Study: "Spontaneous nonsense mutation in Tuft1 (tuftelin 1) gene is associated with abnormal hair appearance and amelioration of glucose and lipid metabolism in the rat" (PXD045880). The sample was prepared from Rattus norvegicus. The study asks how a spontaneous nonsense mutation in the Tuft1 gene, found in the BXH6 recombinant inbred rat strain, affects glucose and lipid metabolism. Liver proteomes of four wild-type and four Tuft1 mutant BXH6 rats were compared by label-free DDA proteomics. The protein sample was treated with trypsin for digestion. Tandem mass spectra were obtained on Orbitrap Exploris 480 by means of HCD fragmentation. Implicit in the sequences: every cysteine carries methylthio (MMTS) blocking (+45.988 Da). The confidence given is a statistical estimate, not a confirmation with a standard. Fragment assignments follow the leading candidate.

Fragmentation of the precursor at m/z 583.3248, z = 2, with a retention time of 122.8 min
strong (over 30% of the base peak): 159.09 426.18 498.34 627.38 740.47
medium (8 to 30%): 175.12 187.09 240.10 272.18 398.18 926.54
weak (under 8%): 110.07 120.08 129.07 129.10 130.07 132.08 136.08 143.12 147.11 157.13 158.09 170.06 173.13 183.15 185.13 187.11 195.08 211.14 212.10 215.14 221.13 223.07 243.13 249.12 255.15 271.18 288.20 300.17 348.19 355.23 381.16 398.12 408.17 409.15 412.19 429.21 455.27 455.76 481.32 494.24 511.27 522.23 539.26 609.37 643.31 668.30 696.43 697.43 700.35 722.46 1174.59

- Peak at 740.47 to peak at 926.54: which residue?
  Gap: 186.07 | Match: tryptophan (W) | Residue mass: 186.08

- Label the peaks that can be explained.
  y1 +R (175.12), y2 +L (288.20), y4 +PL (498.34), y5 +E (627.38), y6 +L (740.47), y7 +W (926.54), b2 +(-17.03)-QQ (240.10), b3 +W (426.18), b4 +L (539.26), b5 +E (668.30), y1-NH3 (158.09), y2-NH3 (271.18), y4-NH3 (481.32), y5-H2O (609.37), y6-H2O (722.46), y7-NH3++ (455.27), b2-NH3 (223.07), b3-H2O (408.17), b3-NH3 (409.15), b4-NH3 (522.23), a2 (212.10), a3 (398.18), a4 (511.27), internal PL-CO (183.15), internal PL (211.14), internal LE-CO (215.14), internal LE (243.13), internal WL-CO (272.18), internal WL (300.17), internal WLE (429.21), immonium W (159.09)

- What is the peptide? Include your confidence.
  (-17.03)-QQWLEPLLR - very high

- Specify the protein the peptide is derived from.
  Acyl-CoA dehydrogenase family member 11 (Acad11, B3DMA2), residues 488 to 496.